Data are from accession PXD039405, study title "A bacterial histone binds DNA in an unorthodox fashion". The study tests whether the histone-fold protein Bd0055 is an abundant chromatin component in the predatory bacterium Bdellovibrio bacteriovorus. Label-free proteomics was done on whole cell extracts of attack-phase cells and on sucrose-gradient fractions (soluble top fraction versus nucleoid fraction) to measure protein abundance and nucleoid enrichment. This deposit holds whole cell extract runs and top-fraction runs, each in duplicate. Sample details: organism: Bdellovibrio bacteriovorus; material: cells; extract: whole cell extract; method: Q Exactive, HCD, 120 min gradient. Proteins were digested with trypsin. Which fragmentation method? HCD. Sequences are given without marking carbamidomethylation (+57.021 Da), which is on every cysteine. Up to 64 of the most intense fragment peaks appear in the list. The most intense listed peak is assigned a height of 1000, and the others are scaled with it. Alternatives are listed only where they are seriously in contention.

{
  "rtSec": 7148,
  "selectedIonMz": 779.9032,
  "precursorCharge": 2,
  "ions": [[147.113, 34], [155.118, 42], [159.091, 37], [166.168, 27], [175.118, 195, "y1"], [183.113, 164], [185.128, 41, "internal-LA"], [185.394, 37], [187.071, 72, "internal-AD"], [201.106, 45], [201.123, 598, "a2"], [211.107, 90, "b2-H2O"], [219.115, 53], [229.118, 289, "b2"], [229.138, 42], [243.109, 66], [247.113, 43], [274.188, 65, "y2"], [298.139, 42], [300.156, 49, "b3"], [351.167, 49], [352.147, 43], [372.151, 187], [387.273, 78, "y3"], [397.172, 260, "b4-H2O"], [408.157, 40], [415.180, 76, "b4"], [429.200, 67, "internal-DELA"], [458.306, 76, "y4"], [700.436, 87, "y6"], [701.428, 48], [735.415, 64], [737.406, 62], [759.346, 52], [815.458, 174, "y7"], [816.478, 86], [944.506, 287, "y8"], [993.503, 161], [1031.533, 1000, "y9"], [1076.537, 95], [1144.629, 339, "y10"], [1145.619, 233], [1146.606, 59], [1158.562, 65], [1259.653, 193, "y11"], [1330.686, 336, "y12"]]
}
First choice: EVADLSEDELAIVR (99%)
Mods: none | Calculated mass: 1557.7886 Da | Matched intensity: 70% | Cleavages seen: 11 of 13 | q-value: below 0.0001 | Protein: Macrolide export ATP-binding/permease protein MacB (macB, Q6MPX9) | Position in protein: 68-81 | Neutral mass: 1557.792 Da | Stretches of unproven order: E1-V2, E9-L10